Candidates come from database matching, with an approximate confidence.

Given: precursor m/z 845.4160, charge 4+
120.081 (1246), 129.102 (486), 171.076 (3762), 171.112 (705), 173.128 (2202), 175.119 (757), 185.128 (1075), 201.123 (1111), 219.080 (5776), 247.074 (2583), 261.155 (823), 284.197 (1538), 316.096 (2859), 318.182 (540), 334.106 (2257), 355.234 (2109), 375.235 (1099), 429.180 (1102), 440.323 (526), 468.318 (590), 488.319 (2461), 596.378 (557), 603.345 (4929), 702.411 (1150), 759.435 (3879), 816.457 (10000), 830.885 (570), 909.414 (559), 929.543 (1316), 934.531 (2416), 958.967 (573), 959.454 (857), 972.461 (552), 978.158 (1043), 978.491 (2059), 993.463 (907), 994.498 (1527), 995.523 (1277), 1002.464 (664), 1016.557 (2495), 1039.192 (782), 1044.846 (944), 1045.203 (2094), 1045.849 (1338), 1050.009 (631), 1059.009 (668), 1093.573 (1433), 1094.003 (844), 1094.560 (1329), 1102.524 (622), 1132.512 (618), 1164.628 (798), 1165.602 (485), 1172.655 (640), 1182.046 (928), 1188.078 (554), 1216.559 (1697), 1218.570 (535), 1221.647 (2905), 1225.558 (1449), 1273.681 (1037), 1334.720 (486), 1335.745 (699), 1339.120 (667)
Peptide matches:
1. DMSISNTTMDEFRQHLQATGVSLGGVDLTVR (90%)
PTMs: none
Formula: C141H232N42O50S2
Calculated mass: 3377.6344 Da
Precursor error: +0.1 ppm
From protein: Cullin-3 (CUL3, Q13618)
Residues: 476-506
Peak annotations:
120.081,imm(F)
171.112,LG internal
173.128,SI-CO internal
175.119,y1
201.123,SI internal
219.080,a2
247.074,b2
316.096,b3-H2O
334.106,b3
375.235,y3
429.180,b4-H2O
488.319,y4
603.345,y5
702.411,y6
759.435,y7
816.457,y8
929.543,y9
978.158,y27+++
978.491,y27+++ iso1
1132.512,b20++
1172.655,y12
1182.046,b21++
1216.559,b22-H2O++
1225.558,b22++
1339.120,b25++

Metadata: Taxon: Homo sapiens. Experimental condition: extract: whole proteome; method: triplex SILAC (light/medium/heavy), basic reversed-phase fractionation, Q Exactive; silac mix: light DMSO, medium lenalidomide 1 uM, heavy lenalidomide 10 uM; fraction: 01. The peptides result from digestion with trypsin. Fragmentation by HCD.